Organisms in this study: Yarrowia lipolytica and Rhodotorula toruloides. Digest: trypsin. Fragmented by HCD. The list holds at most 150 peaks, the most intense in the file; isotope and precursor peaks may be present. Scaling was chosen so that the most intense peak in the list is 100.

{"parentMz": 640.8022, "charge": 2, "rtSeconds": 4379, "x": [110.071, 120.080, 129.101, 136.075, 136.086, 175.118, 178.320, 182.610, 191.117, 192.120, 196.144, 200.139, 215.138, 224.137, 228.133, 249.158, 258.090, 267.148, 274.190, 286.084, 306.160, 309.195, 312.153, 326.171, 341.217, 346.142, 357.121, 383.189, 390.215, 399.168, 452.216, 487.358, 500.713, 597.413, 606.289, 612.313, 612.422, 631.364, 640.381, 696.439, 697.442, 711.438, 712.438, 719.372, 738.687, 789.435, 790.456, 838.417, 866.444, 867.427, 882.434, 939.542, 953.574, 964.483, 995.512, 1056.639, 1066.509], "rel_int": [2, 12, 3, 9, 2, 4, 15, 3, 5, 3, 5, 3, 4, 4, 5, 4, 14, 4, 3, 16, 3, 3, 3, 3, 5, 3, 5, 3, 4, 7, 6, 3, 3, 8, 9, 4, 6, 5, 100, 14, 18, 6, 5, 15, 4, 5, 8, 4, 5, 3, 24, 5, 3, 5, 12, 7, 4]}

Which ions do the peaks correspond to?
y3: 390.215
y5: 606.289
y6: 719.372
y7: 882.434
y8: 995.512
b2: 286.084
b3: 399.168
y1-H2O: 129.101
a2: 258.090
imm. Y: 136.075

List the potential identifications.
GC[Nethylmaleimide]LYLSEWGK - very strong, 99%

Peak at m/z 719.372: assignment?
m/z 719.372 is assigned as y6, that is, the last 6 residues (LSEWGK), charge 1+.